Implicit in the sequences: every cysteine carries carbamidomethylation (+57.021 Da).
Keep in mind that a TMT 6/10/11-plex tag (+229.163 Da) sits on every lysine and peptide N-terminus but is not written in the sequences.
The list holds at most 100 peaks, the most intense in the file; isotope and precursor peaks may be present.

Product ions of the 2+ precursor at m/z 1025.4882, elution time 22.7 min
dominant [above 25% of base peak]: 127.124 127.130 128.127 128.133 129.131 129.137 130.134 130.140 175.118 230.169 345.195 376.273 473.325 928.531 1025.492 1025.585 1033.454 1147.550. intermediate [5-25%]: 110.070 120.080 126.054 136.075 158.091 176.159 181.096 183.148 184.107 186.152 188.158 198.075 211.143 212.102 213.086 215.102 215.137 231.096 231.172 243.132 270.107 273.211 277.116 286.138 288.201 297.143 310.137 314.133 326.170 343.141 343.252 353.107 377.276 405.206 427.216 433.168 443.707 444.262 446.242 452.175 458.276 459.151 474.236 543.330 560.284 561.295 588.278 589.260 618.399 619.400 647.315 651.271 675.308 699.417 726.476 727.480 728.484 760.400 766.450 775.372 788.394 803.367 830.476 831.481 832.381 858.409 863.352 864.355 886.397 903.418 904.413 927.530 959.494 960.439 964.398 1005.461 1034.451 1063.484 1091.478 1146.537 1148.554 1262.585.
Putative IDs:
- DENSIN(deam)GMPNMTVELR 99%
Chemical formula: C81[13C]4H141N22[15N]O31S2
Theoretical neutral mass: 2048.9710 Da
Share of listed intensity explained: 55%
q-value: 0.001
Precursor neutral mass: 2048.962 Da
Order taken from the database: P9-E14
Ion assignments: {"127.124": "reporter ion", "127.130": "reporter ion", "128.127": "reporter ion", "128.133": "reporter ion", "129.131": "reporter ion", "129.137": "reporter ion", "130.134": "reporter ion", "130.140": "reporter ion", "158.091": "y_1-17", "175.118": "y_1", "230.169": "intact tag", "231.172": "intact tag 13C", "286.138": "internal IN(deam)G", "288.201": "y_2", "343.141": "internal MPN", "345.195": "b_1", "446.242": "a_2", "474.236": "b_2", "560.284": "a_3", "588.278": "b_3", "647.315": "a_4", "675.308": "b_4", "760.400": "a_5", "788.394": "b_5", "886.397": "b_6-17", "903.418": "b_6", "959.494": "y_8", "960.439": "b_7", "1063.484": "a_8", "1091.478": "b_8", "1147.550": "y_10", "1148.554": "y_10 13C", "1262.585": "y_11"}

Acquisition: Enzyme: trypsin. Fragmentation technique: HCD.